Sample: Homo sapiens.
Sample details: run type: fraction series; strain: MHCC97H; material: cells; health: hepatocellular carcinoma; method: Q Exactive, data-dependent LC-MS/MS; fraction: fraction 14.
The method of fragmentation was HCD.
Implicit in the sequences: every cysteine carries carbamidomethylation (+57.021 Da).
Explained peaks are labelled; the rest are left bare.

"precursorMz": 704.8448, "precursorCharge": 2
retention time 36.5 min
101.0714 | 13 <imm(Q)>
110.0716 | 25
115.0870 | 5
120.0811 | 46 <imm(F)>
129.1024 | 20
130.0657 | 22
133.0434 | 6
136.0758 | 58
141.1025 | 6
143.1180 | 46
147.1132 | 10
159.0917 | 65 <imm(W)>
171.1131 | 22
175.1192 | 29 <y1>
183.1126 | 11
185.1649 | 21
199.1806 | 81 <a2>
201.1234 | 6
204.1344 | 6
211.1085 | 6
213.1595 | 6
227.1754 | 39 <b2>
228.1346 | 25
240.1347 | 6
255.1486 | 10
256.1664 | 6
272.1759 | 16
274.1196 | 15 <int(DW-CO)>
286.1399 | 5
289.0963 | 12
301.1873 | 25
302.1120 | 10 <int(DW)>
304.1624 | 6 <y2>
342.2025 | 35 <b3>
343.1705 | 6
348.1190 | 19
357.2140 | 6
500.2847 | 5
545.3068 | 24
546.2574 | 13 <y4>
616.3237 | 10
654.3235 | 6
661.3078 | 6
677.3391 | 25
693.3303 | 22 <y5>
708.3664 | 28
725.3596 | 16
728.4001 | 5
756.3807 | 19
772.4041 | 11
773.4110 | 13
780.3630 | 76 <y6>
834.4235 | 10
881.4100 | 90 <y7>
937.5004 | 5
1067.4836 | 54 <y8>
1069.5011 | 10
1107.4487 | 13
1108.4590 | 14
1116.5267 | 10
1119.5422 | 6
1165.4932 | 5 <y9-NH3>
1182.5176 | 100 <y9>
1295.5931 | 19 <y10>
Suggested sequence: ILDWTSFNQER
Reliability: 0.99
Calculated mass: 1407.6783 Da | Intensity explained: 53% | Protein match: Alpha-galactosidase A (GLA, P06280) | Measured neutral mass: 1407.675 Da | Residues whose order the peaks leave open: N8-Q9